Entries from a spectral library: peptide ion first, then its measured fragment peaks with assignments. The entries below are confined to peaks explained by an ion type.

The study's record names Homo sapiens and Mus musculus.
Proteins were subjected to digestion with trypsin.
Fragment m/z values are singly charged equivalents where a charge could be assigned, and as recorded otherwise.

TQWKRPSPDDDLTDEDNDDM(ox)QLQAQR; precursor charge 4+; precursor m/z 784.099
101.071, 227 Imm-Q;
175.118, 377 y1;
230.113, 196 b2;
303.176, 232 y2;
374.213, 695 y3;
502.271, 999 y4;
615.353, 515 y5;
663.801, 189 b11++;
720.351, 268 b12++;
743.415, 337 y6;
828.389, 238 b14++;
950.413, 393 b16++;
1122.473, 203 b19++;
1540.726, 418 b13;
1784.795, 400 b15;
2128.883, 289 b18;
2390.966, 184 b20
Confidence: 0.99

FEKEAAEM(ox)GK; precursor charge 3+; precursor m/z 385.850
102.056, 147 Imm-E;
120.081, 999 Imm-F;
129.103, 584 y1-H2O;
147.113, 127 y1;
204.135, 85 y2;
249.125, 82 a2;
351.170, 78 y3;
480.214, 114 y4;
551.249, 127 y5;
751.333, 95 y7;
879.425, 107 y8;
990.454, 284 y9-H2O;
1008.470, 88 y9
Confidence: 0.99